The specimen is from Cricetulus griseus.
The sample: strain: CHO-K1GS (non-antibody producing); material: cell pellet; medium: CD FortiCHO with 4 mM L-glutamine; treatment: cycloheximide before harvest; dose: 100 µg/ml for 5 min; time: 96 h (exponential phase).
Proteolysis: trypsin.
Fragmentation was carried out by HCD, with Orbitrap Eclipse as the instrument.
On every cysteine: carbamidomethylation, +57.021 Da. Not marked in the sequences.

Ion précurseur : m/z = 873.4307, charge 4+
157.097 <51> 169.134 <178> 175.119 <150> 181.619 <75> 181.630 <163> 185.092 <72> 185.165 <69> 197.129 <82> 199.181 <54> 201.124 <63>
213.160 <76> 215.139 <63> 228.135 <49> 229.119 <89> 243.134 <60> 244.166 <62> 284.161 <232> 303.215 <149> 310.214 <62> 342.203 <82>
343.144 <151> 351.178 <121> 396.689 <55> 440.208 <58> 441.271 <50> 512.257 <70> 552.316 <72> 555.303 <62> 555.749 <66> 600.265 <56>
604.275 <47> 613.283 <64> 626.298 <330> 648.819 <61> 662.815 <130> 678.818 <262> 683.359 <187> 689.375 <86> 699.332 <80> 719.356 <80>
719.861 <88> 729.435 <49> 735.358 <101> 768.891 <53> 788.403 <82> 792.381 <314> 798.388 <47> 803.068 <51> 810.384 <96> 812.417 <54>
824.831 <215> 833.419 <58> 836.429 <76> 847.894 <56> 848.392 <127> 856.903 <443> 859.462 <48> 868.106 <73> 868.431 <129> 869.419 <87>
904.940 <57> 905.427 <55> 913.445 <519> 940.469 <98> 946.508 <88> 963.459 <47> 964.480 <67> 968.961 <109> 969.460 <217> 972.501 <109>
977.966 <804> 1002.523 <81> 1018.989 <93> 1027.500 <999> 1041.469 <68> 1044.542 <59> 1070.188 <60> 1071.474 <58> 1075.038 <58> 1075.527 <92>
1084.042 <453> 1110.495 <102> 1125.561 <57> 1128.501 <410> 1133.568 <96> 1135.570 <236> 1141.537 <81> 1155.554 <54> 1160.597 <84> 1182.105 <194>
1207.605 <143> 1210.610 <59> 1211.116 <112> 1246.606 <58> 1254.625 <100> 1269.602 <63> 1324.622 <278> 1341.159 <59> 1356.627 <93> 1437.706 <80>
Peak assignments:
157.097 → a(2)
169.134 → int. PV-CO
185.092 → b(2)
185.165 → int. VL-CO
197.129 → int. PV
201.124 → int. LS
213.160 → int. VL
215.139 → int. EI-CO
228.135 → int. NL
229.119 → int. VE
243.134 → int. EI
284.161 → b(3)
303.215 → y(2)
310.214 → int. PVL
342.203 → int. LVE
343.144 → int. PMN
441.271 → int. VLVE
512.257 → b(5)
555.303 → y(4)
626.298 → b(6)
678.818 → y(12)²⁺
683.359 → y(5)
735.358 → y(13)²⁺
788.403 → y(21)³⁺
792.381 → y(14)²⁺
798.388 → y(6)
810.384 → b(8)
836.429 → y(23)³⁺
847.894 → y(15)-H2O²⁺
848.392 → y(15)-NH3²⁺
856.903 → y(15)²⁺
869.419 → y(7)
904.940 → y(16)-NH3²⁺
913.445 → y(16)²⁺
940.469 → y(8)
968.961 → y(17)-H2O²⁺
969.460 → y(17)-NH3²⁺
977.966 → y(17)²⁺
1018.989 → y(18)-NH3²⁺
1027.500 → y(9)
1071.474 → b(11)
1075.038 → y(19)-H2O²⁺
1075.527 → y(19)-NH3²⁺
1084.042 → y(19)²⁺
1110.495 → b(12)-H2O
1128.501 → b(12)
1133.568 → y(20)²⁺
1141.537 → y(10)
1182.105 → y(21)²⁺
1210.610 → y(22)²⁺
1211.116 → y(22)²⁺ 13C
1269.602 → y(11)
1324.622 → b(14)
1341.159 → y(25)²⁺
1356.627 → y(12)
1437.706 → b(15)
Best candidate: SPVPMNPSSSSGPVLVEIENLSQNSAADQHDRK
Certainty: near certain, 98%
Mods: none | Chemical formula: C145H236N44O54S | Calculated mass: 3489.6794 Da | Residues whose order the peaks leave open: S1-P2, P4-M5, P7-S8, H30-D31, R32-K33